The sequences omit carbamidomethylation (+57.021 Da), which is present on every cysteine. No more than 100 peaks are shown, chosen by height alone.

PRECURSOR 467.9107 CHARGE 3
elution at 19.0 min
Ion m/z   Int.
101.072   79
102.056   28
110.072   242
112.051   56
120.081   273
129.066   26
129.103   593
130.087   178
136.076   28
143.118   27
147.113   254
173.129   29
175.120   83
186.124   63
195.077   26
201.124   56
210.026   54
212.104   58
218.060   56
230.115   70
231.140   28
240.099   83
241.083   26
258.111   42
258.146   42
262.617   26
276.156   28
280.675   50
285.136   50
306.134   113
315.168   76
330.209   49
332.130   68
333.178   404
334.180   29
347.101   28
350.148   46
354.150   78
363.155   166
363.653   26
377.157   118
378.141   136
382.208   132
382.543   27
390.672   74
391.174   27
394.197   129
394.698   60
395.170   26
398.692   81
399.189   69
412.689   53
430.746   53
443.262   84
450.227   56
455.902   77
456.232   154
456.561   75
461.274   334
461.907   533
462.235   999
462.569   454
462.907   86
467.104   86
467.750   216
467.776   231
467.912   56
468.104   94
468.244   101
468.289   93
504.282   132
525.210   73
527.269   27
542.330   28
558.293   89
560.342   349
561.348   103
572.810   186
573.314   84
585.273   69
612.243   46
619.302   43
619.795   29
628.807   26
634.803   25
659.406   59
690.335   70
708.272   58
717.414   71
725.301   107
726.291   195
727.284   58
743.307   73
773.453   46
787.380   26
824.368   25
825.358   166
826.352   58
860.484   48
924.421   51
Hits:
- QEHFSNVVKGEK	0.99
Modifications: none | Formula: C61H96N18O20 | Theoretical neutral mass: 1400.7048 Da | Bond coverage: 10 of 11 | Protein: Tropomodulin-3 (TMOD3, Q9NYL9) | Position in protein: 161-172 | Taxon: Homo sapiens | Measured neutral mass: 1400.710 Da
What each peak is: {"147.113": "y1 +K", "276.156": "y2 +E", "333.178": "y3 +G", "461.274": "y4 +K", "231.140": "y4++", "560.342": "y5 +V", "280.675": "y5++", "659.406": "y6 +V", "330.209": "y6++", "773.453": "y7 +N", "860.484": "y8 +S", "430.746": "y8++", "504.282": "y9++ +F", "572.810": "y10++ +H", "382.208": "y10+++", "258.111": "b2 +QE", "395.170": "b3 +H", "743.307": "b6 +FSN", "129.103": "y1-H2O", "130.087": "y1-NH3", "258.146": "y2-H2O", "315.168": "y3-H2O", "443.262": "y4-H2O", "542.330": "y5-H2O", "240.099": "b2-H2O", "241.083": "b2-NH3", "377.157": "b3-H2O", "378.141": "b3-NH3", "525.210": "b4-NH3", "262.617": "b4-H2O++", "612.243": "b5-NH3", "306.134": "b5-H2O++", "725.301": "b6-H2O", "726.291": "b6-NH3", "363.155": "b6-H2O++", "824.368": "b7-H2O", "825.358": "b7-NH3", "412.689": "b7-H2O++", "924.421": "b8-NH3", "619.302": "b11-H2O++", "619.795": "b11-NH3++", "101.072": "a1", "230.115": "a2", "461.907": "parent-H2O+++", "462.235": "parent-NH3+++", "467.912": "parent+++", "186.124": "int KG", "285.136": "int HF", "102.056": "E immonium", "110.072": "H immonium", "120.081": "F immonium", "334.180": "y3 M+1", "363.653": "b6-H2O++ M+1", "382.543": "y10+++ M+1", "462.569": "parent-NH3+++ M+1", "462.907": "parent-NH3+++ M+2", "561.348": "y5 M+1", "573.314": "y10++ M+1"}

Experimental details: Organism of origin: Homo sapiens. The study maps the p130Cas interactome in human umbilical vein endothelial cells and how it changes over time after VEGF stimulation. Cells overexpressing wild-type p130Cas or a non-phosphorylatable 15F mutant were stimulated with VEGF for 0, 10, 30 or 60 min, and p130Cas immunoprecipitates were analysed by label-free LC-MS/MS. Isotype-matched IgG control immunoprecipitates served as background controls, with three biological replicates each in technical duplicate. Sample details: strain: HUVEC; material: endothelial cell lysate immunoprecipitate; treatment: VEGF; time: 10 min; extract: control IP (mouse IgG); method: nanoLC-MS/MS Q Exactive, label-free DDA. Fragmentation: HCD.